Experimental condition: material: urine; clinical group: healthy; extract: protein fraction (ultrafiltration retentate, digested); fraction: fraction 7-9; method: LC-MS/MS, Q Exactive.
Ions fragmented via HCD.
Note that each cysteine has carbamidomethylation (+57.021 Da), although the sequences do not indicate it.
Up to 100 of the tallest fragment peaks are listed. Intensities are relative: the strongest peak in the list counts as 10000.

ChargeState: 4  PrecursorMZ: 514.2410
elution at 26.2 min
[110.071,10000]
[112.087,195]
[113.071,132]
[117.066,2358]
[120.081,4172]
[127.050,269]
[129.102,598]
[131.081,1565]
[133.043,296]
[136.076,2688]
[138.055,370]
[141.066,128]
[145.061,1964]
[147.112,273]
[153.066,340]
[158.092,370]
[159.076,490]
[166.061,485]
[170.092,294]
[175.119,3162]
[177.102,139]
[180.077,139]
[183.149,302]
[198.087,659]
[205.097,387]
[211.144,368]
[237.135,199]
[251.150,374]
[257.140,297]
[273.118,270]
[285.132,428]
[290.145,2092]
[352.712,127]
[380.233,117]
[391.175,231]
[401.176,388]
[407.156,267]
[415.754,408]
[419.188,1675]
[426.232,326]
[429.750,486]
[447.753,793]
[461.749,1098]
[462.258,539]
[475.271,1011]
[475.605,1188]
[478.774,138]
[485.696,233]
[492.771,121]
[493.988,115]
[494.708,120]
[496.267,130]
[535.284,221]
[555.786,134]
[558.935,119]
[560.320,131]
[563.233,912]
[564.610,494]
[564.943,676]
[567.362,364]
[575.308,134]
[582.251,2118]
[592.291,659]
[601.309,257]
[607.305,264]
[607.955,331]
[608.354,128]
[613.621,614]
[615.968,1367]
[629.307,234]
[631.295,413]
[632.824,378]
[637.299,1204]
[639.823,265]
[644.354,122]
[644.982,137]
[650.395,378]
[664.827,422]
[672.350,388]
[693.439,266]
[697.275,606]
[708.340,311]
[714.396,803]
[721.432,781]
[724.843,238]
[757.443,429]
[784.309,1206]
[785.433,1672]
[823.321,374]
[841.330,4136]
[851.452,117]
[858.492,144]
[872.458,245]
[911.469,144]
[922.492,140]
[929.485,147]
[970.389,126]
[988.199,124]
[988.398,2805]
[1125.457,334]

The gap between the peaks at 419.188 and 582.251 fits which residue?
The interval measures 163.063 and matches tyrosine (Y), residue mass 163.063.

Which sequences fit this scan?
GSAM[+15.9949]SRPIIHFGSDYEDR, probability 99%

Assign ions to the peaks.
110.071: Imm-H | 120.081: Imm-F | 841.330: y7 | 175.119: y1 | 988.398: y8 | 136.076: Imm-Y | 117.066: a2 | 582.251: y4 | 290.145: y2 | 145.061: b2 | 419.188: y3 | 131.081: internal-SA-28 | 784.309: y6 | 637.299: y16^3+ | 563.233: y9^2+ | 564.943: y14^3+ M+1 | 198.087: b3-18 | 613.621: y15^3+ | 697.275: y5 | 564.610: y14^3+ | 159.076: internal-SA | 285.132: internal-HF | 401.176: y3-18 | 205.097: internal-FG | 251.150: internal-IH | 823.321: y7-18 | 158.092: y1-17 | 211.144: internal-PI | 1125.457: y9 | 183.149: internal-PI-28 | 257.140: internal-HF-28 | 273.118: y2-17 | 127.050: b2-18 | 407.156: internal-FGSD | 607.305: b11^2+ | 724.843: y12^2+ | 485.696: y8-18^2+ | 391.175: internal-M[+15.9949]SR | 112.087: Imm-R-17 | 929.485: b9 | 911.469: b9-18 | 177.102: internal-FG-28 | 608.354: internal-PIIHF | 141.066: internal-SA-18 | 970.389: y8-18 | 494.708: y8^2+

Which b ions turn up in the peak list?
b2, b9 and b11.

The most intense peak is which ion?
m/z 110.071 represents Imm-H, namely the immonium ion of histidine.